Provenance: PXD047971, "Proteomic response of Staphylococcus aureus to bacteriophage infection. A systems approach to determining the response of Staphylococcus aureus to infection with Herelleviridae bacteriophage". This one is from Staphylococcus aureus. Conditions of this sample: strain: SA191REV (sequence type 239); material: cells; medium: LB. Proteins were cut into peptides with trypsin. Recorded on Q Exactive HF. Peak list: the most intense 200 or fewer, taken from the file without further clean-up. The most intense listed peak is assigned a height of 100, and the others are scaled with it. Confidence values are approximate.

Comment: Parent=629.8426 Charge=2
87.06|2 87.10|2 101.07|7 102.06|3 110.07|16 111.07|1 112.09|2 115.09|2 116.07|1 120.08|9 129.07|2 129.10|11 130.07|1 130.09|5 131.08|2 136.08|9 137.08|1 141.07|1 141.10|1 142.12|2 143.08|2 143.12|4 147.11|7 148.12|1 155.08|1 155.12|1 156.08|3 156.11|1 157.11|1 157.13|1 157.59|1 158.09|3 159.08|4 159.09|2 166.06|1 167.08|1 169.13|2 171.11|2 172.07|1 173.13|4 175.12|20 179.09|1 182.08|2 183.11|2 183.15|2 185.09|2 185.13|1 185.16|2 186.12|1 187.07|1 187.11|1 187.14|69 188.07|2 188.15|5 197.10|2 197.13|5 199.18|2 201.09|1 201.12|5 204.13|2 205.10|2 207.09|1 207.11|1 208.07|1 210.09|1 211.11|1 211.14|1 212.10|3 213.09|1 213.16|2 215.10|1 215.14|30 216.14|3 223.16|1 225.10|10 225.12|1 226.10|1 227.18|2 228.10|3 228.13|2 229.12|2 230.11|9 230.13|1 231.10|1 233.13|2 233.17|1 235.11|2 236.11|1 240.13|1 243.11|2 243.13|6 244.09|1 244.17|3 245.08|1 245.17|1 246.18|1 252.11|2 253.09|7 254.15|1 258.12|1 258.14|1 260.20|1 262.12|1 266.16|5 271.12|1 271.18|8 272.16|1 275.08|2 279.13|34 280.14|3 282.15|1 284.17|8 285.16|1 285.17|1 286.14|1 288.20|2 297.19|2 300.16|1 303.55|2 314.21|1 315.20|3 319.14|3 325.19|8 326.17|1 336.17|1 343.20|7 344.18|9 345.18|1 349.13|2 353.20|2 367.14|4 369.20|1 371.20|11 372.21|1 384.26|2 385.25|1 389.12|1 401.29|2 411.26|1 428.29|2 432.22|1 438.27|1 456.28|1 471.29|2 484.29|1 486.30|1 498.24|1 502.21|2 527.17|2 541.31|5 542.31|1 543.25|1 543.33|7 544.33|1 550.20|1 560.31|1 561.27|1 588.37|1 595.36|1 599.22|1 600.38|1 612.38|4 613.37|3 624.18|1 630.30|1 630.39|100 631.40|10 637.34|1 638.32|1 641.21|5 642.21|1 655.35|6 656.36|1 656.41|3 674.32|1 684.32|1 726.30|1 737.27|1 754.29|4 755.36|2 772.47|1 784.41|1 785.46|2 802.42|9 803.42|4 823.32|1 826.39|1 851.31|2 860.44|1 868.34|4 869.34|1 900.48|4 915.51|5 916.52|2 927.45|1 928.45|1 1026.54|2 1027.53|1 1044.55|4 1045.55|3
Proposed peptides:
#1 TLEIFNGISHK (confidence 0.99)
Theoretical neutral mass: 1257.6717 Da | Explained intensity: 41% | Cleavages seen: 9 of 10 | From protein: 3'-5' exonuclease DinG (dinG, Q99U34) | Residues: 571-581 | Protein's organism: Staphylococcus aureus | Order not shown by the fragments: T1-L2
Peak annotations: 87.06 Imm-N, 102.06 Imm-E, 110.07 Imm-H, 111.07 Imm-H 13C, 120.08 Imm-F, 129.10 y1-H2O, 130.09 y1-NH3, 143.12 internal-GI-CO, 147.11 y1, 148.12 y1 13C, 171.11 internal-GI, 172.07 internal-NG, 173.13 internal-IS-CO, 183.11 internal-IS-H2O, 187.14 a2, 188.15 a2 13C, 197.10 internal-SH-CO, 197.13 b2-H2O, 201.12 internal-IS, 207.09 internal-SH-H2O, 215.14 b2, 216.14 b2 13C, 225.10 internal-SH, 225.12 internal-LE-H2O, 226.10 internal-SH 13C, 240.13 internal-GIS-H2O, 243.13 internal-LE, 258.14 internal-GIS, 262.12 internal-FN, 266.16 y2-H2O, 284.17 y2, 285.16 internal-NGI, 285.17 y2 13C, 319.14 internal-FNG, 326.17 b3-H2O, 344.18 b3, 345.18 b3 13C, 353.20 y3-H2O, 371.20 y3, 372.21 y3 13C, 432.22 internal-IFNG, 484.29 y4, 541.31 y5, 542.31 y5 13C, 637.34 y6-H2O, 638.32 y6-NH3, 655.35 y6, 656.36 y6 13C, 784.41 y7-H2O, 802.42 y7, 803.42 y7 13C, 915.51 y8, 1026.54 y9-H2O, 1027.53 y9-H2O 13C, 1044.55 y9, 1045.55 y9 13C